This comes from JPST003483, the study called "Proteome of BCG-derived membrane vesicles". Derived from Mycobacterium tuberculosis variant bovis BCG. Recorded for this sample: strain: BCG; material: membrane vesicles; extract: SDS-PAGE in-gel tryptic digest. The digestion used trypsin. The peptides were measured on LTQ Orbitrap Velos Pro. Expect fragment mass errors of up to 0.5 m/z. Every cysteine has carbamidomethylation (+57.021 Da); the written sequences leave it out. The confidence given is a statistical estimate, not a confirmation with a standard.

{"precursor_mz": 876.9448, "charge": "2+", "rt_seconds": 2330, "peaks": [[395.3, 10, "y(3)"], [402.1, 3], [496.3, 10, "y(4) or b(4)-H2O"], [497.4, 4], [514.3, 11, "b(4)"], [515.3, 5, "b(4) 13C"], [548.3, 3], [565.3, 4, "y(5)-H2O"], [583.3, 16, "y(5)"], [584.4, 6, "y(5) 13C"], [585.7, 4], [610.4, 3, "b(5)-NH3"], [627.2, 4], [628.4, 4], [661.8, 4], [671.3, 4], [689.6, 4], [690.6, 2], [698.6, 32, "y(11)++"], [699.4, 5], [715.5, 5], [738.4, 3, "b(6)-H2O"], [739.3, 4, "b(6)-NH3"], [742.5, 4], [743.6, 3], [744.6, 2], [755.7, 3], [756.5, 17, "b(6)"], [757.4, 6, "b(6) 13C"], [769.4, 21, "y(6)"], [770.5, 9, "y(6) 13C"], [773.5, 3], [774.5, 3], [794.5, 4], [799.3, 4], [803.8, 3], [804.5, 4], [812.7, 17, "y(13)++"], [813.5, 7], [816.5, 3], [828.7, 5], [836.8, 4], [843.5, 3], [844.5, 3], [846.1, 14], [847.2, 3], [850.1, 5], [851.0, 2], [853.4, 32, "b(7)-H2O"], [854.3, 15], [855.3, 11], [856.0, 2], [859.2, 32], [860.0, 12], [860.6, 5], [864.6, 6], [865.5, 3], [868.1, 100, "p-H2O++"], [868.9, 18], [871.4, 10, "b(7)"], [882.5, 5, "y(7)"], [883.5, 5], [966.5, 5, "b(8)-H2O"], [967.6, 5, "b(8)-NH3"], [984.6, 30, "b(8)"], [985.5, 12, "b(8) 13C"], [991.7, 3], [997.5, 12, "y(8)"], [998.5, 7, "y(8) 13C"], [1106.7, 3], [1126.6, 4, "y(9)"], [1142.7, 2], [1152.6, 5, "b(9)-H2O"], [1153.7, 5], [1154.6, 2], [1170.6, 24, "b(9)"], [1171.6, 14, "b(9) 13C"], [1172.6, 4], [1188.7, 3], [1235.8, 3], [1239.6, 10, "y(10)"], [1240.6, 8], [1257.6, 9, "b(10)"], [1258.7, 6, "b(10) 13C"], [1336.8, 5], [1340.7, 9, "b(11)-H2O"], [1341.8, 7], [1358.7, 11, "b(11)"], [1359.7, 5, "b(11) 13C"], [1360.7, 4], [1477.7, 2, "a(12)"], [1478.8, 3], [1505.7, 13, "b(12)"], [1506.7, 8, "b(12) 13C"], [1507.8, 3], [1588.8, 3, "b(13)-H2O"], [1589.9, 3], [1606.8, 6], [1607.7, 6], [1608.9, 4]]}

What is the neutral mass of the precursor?
It is 1751.875 Da, since (m/z − 1.00728) × 2 gives that value.

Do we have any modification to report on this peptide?
No modification to report.

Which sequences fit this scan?
#1 ELDRLEDIWSTFTK [almost certain, 99%]

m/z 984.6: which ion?
m/z 984.6 is labelled b(8), which refers to the first 8 residues (ELDRLEDI), charge 1+.